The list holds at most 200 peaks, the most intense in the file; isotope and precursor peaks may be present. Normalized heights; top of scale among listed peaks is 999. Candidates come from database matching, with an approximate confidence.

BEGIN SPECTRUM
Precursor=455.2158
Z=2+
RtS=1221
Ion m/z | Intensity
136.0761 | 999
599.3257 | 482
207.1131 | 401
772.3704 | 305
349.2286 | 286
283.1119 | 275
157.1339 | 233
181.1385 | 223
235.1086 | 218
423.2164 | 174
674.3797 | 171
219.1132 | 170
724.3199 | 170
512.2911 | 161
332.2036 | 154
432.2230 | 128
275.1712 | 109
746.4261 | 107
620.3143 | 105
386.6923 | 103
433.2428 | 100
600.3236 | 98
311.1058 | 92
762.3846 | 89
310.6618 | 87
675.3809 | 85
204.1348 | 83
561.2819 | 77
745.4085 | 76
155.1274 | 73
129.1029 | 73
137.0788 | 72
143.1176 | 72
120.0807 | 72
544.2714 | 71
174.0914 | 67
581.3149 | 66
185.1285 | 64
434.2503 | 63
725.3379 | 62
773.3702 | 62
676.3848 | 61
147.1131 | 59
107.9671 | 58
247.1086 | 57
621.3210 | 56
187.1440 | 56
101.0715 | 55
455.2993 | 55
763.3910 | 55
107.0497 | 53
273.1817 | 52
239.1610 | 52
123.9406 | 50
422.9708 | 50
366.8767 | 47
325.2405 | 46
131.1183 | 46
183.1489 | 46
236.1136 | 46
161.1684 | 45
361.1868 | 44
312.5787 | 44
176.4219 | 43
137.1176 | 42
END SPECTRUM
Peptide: M(+15.99)YSYPAR(+6.02) 0.99
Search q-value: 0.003; From protein: Heterogeneous nuclear ribonucleoproteins C1/C2 (HNRNPC, P07910); Location: 136-142; Organism: Homo sapiens; Observed mass: 908.417 Da; Residues the ladder does not order: P5-A6
Explained peaks:
* 136.08 = immonium Y
* 137.08 = immonium Y isotope
* 181.14 = y1
* 247.11 = b2-CH4SO
* 283.11 = a2
* 311.11 = b2
* 332.20 = y3-NH3
* 349.23 = y3
* 423.22 = prec-CH4SO 2+
* 512.29 = y4
* 581.31 = y5-H2O
* 599.33 = y5
* 600.32 = y5 isotope
* 762.38 = y6
* 763.39 = y6 isotope

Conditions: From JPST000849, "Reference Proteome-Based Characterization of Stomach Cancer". The sample was prepared from Homo sapiens. The sample: strain: MKN-74; material: cells; health: stomach cancer; fraction: fraction 7. Protease: trypsin. The instrument in this experiment was Q Exactive; ions were fragmented by HCD.